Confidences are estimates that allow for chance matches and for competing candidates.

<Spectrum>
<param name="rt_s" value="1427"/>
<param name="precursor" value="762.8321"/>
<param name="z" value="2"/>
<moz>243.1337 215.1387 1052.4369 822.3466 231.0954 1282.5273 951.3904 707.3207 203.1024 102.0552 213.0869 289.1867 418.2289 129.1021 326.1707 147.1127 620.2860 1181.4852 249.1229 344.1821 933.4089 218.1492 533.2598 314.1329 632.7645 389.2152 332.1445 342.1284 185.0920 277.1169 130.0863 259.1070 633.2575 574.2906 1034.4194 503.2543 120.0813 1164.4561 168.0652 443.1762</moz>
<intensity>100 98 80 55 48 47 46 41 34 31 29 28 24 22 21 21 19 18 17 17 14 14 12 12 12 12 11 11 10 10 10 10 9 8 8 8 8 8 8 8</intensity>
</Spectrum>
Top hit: LETETEDSSDEAAK
Confidence in the match: very strong
Error: +1.4 ppm; Intensity explained: 87%; Bond coverage: 12 of 13; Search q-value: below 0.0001; Measured neutral mass: 1523.650 Da; Residues whose order the peaks leave open: L1-E2
Ions assigned:
243.13	b2
215.14	a2
1052.44	y10
822.35	y8
231.10	internal-ET
1282.53	y12
951.39	y9
707.32	y7
203.10	internal-ET-CO
102.06	E immonium
213.09	internal-ET-H2O
289.19	y3
418.23	y4
129.10	y1-H2O
326.17	b3-H2O
147.11	y1
620.29	y6
1181.49	y11
344.18	b3
218.15	y2
533.26	y5
314.13	internal-TET-H2O
632.76	y12-H2O^2
332.14	internal-TET
130.09	y1-NH3
633.26	y12-NH3^2
1034.42	y10-H2O
1164.46	y11-NH3

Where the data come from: The sample comes from Drosophila melanogaster. The proteins underwent trypsin digestion. Which instrument and fragmentation? Q Exactive and HCD.